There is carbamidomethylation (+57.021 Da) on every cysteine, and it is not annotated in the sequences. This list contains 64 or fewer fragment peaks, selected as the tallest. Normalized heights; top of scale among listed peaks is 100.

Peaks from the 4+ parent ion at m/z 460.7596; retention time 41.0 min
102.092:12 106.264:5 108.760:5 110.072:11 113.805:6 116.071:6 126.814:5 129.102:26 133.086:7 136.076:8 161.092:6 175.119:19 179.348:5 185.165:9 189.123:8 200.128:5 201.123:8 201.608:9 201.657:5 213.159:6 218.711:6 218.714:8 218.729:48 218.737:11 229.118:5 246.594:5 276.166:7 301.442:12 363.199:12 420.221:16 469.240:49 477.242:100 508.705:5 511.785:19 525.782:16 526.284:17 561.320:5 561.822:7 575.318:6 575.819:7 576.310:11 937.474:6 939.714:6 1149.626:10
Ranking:
* MDKAKIHDIVLVGGSTR, probable
Molecular formula: C79H138N24O24S | Error: +3.1 ppm | Matched intensity: 33% | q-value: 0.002 | Precursor neutral mass: 1839.009 Da
Interpreted peaks: 110.072 = imm. H, 175.119 = y1+, 201.608 = y4-H2O++, 276.166 = y2+, 363.199 = y3+, 420.221 = y4+, 477.242 = y5+, 576.310 = y6+

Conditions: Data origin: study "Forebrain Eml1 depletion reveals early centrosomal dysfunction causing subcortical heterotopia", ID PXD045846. The origin of the sample is Mus musculus. Digestion protease: trypsin. The instrument was Q Exactive, and the fragmentation method was HCD.